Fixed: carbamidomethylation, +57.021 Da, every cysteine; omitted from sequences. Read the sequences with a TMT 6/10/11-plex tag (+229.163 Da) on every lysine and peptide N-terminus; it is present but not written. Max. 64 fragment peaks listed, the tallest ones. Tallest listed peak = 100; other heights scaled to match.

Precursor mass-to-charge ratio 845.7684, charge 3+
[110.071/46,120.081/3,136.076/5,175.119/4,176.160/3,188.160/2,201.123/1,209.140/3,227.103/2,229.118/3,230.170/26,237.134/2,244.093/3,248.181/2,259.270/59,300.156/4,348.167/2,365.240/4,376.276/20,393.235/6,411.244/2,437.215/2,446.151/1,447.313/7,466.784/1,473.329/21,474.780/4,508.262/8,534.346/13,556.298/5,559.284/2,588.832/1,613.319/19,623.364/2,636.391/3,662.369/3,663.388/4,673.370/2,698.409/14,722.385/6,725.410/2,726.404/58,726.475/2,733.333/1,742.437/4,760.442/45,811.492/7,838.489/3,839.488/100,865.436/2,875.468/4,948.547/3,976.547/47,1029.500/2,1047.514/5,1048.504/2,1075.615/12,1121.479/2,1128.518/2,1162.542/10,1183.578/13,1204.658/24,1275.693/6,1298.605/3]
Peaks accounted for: [(376.276, "y1 +K"), (447.313, "y2 +A"), (534.346, "y3 +S"), (663.388, "y4 +E"), (760.442, "y5 +P"), (875.468, "y6 +D"), (1047.514, "y8 +GD"), (393.235, "b1 +Y"), (556.298, "b2 +Y"), (613.319, "b3 +G"), (726.404, "b4 +L"), (839.488, "b5 +L"), (976.547, "b6 +H"), (1075.615, "b7 +V"), (1204.658, "b8 +E"), (1275.693, "b9 +A"), (742.437, "y5-H2O"), (1029.500, "y8-H2O"), (365.240, "a1"), (698.409, "a4"), (811.492, "a5"), (948.547, "a6"), (201.123, "internal VE-CO"), (209.140, "internal HV-CO"), (227.103, "internal PE"), (229.118, "internal VE"), (237.134, "internal HV"), (300.156, "internal VEA"), (437.215, "internal HVEA"), (110.071, "immonium H"), (136.076, "immonium Y"), (230.170, "whole tag")]
Rank 1: YYGLLHVEAVNGDDPESAK (0.90)
Modifications: only the fixed ones
Calculated mass: 2534.3059 Da
Precursor mass error: -8.9 ppm
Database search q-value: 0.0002
Protein: Transcription termination factor Rho (rho, Q03222)
Protein positions: 112-130
Taxon: Bacillus subtilis
Measured neutral mass: 2534.283 Da

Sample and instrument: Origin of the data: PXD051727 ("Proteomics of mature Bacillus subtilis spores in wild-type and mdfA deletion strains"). The sample was obtained from Bacillus subtilis PY79. The sample: strain: PY79; material: mature spores; extract: high pH reversed-phase peptide fraction; fraction: 2. The protein sample was treated with trypsin for digestion. The peptides were measured on Orbitrap Fusion.